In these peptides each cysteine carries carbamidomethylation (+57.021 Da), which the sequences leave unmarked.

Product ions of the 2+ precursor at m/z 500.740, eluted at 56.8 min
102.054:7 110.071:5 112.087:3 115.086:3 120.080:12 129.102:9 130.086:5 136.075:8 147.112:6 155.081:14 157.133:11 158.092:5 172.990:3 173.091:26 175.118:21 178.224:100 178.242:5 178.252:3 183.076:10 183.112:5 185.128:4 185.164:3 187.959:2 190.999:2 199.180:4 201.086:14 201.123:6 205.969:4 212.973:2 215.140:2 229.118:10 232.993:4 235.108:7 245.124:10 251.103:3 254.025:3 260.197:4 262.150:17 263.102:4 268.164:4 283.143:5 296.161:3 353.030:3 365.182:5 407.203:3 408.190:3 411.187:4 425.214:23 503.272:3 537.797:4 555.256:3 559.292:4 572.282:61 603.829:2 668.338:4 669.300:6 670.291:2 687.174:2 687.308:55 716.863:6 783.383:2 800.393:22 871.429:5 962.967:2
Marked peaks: 175.12 y1 +R, 262.15 y2 +S, 425.21 y3 +Y, 572.28 y4 +F, 687.31 y5 +D, 800.39 y6 +L, 871.43 y7 +A, 201.09 b2 +EA, 158.09 y1-17, 245.12 y2-17, 407.20 y3-18, 408.19 y3-17, 555.26 y4-17, 669.30 y5-18, 183.08 b2-18, 296.16 b3-18, 411.19 b4-18, 102.05 a1, 173.09 a2, 157.13 AL-28 internal, 185.13 AL internal, 201.12 LD-28 internal, 229.12 LD internal, 235.11 DF-28 internal, 251.10 YS internal, 263.10 DF internal, 112.09 immonium R-17, 120.08 immonium F, 136.08 immonium Y
First choice: EALDFYSR
Estimated confidence: confident
PTMs: none
Chemical formula: C45H65N11O15
Monoisotopic mass: 999.4662 Da
Matched intensity: 61%

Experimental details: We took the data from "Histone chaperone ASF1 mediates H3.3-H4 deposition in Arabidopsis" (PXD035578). Sample origin: Arabidopsis thaliana. The sample: strain: Col-0; method: IP-MS, 140 min gradient, Orbitrap. Enzyme used for proteolysis: trypsin. Fragmentation | HCD.